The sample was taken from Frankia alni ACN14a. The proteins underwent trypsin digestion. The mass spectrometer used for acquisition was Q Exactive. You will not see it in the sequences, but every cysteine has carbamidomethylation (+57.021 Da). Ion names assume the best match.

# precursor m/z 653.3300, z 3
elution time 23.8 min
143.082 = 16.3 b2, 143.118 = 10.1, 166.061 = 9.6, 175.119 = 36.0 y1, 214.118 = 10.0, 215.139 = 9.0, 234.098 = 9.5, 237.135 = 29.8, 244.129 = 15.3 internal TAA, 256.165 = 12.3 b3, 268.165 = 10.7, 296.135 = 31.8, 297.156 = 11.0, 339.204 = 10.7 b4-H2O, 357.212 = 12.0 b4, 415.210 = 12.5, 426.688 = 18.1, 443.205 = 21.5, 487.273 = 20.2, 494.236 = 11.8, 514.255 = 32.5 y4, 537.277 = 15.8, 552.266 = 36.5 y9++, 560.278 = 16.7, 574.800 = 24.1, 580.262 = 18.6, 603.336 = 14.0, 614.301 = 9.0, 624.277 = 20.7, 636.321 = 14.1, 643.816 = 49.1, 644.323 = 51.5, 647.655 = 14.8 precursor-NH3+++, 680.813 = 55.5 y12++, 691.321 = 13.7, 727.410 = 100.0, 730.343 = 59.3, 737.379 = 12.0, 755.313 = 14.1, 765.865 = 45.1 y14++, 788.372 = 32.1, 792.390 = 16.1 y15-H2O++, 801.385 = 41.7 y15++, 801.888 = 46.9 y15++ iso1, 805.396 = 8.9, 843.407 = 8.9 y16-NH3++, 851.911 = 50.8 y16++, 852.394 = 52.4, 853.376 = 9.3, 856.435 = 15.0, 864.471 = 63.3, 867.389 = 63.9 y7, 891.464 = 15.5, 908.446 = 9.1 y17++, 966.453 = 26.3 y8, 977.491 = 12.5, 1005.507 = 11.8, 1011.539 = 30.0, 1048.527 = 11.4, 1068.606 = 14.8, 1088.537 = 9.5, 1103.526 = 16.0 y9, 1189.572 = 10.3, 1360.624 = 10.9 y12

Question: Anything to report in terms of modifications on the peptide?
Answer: No, none.

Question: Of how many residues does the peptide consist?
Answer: Peptide length = 19 residues.

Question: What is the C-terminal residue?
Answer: Residue: arginine (R).

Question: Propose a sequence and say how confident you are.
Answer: AALTAAVGAEHVHTDAHMR 0.99
Probable second peptide in the scan: GTHFHPGELVGR, charge 2, m/z 653.84; its peaks: b3 296.135, b4 443.205, b5 580.262, y7 727.410, y8 864.471, y9 1011.539